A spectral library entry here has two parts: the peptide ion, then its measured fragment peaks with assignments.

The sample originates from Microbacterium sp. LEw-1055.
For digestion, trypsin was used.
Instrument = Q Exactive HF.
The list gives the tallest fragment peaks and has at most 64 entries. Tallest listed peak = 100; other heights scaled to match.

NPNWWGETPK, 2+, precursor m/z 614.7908
717.352|52 "y6",
531.278|74 "y5",
345.213|26 "y3",
309.117|23 "b3-NH3",
292.093|32,
273.134|23,
244.166|100 "y2",
212.103|87 "b2",
195.077|89 "b2-NH3",
159.092|74 "W immonium",
147.113|25 "y1",
130.065|21,
129.102|20 "y1-H2O",
98.215|16,
86.097|23
Certainty: high

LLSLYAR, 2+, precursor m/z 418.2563
609.332|12 "y5",
593.338|5,
480.256|13,
246.155|4 "y2",
224.139|4,
214.155|3,
214.024|6,
199.181|14 "a2",
197.129|5,
196.144|19,
175.118|18 "y1",
173.129|5,
120.081|4,
114.587|3,
86.097|100 "L/I immonium",
84.045|4,
83.061|5,
70.066|5
Certainty: fairly high